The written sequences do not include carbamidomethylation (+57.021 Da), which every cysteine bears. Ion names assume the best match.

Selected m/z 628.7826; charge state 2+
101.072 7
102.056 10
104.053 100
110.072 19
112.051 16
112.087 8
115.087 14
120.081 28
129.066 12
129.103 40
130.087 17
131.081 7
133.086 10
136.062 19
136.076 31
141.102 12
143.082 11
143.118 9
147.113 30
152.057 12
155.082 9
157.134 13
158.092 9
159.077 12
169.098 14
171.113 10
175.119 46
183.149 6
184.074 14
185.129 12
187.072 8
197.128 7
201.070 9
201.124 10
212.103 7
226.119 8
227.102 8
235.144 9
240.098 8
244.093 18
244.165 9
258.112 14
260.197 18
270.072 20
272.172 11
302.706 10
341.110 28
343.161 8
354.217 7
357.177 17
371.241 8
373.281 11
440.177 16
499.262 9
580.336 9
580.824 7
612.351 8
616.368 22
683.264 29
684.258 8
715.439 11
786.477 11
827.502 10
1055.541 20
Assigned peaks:
147.113 → y1 +K
260.197 → y2 +L
373.281 → y3 +L
616.368 → y5 +NE
715.439 → y6 +V
786.477 → y7 +A
129.103 → y1-H2O
130.087 → y1-NH3
201.070 → b2-H3PO4
244.093 → int GDA
343.161 → int VNE
357.177 → int NEL
102.056 → imm(E)
104.053 → imm(M)
Proposed peptide: MS[Phospho]GDAVNELLK [99%]
Mods: phosphorylation on S2; Monoisotopic mass: 1255.5520 Da; Precursor error: -1.0 ppm; Matched intensity: 33%; Bonds covered: 6 of 10; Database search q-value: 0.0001; Order not shown by the fragments: M1-D4, N7-E8

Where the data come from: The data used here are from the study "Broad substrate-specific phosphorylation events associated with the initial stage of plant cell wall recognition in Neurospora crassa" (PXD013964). The sample was prepared from Neurospora crassa. The sample: strain: FGSC 2489; genotype: wild type; medium: Vogel's salts, pre-grown on 2% sucrose; treatment: D-xylose; dose: 2 mM; time: 2 minute; extract: IMAC phosphopeptide enrichment. Proteolytic enzyme: trypsin. Run on Q Exactive.